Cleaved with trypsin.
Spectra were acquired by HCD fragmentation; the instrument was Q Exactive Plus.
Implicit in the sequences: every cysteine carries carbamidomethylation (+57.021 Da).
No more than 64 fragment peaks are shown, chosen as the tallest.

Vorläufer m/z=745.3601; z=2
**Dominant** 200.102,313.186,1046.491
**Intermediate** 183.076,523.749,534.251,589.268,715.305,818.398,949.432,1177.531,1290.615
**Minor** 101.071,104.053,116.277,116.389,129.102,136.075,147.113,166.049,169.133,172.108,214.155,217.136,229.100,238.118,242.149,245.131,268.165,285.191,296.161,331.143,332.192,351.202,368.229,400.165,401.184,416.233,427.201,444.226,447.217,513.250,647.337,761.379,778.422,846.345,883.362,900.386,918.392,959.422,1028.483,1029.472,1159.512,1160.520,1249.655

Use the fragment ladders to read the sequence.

Precursor: m/z 745.3601; charge: 2+; neutral mass: 1488.706 Da.

The y-ion series, read from the C-terminus, with a start of 19.018 (water plus a proton):
y1 147.113: +128.095 = K
y3 332.192: +185.079 = a gap that could be A + N, or G + Q
y4 447.217: +115.025 = D
y5 534.251: +87.034 = S
y6 647.337: +113.086 = L/I
y7 761.379: +114.042 = N
y8 818.398: +57.019 = G
y9 949.432: +131.034 = M
y10 1046.491: +97.059 = P
y11 1177.531: +131.040 = M
y12 1290.615: +113.084 = L/I
Beyond the last y ion, up to the whole peptide (MH+): 199.10 = a gap that could be A + Q

From the N-terminus, the b series, with one proton (1.007) as its origin:
b2 200.102: +199.095 = a gap that could be A + Q
b3 313.186: +113.084 = L/I
b4 444.226: +131.040 = M

The steps fix (199.095 Da)LMPMGNLSD(185.079 Da)K, where a mass stands for residues that they leave open. Leu and Ile weigh the same, so both are written L.

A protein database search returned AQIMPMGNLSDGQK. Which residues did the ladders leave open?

The gap of 199.095 is AQ, calculated 199.096.
The gap of 185.079 is GQ, calculated 185.080.
Peptide mass: 1488.706 Da (calculated).

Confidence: 0.99
Fragment ions:
101.07,imm Q
104.05,imm M
129.10,y1-H2O+
147.11,y1+
172.11,a2+
183.08,b2-NH3+
200.10,b2+
214.16,internal QI-CO
217.14,internal IM-CO
229.10,internal MP
242.15,internal QI
245.13,internal IM
285.19,a3+
296.16,b3-NH3+
313.19,b3+
332.19,y3+
400.17,internal PMGN
416.23,a4+
427.20,b4-NH3+
444.23,b4+
447.22,y4+
513.25,internal PMGNL
523.75,y10++
534.25,y5+
589.27,y11++
647.34,y6+
761.38,y7+
818.40,y8+
949.43,y9+
1028.48,y10-H2O+
1029.47,y10-NH3+
1046.49,y10+
1159.51,y11-H2O+
1160.52,y11-H2O+ isotope
1177.53,y11+
1290.62,y12+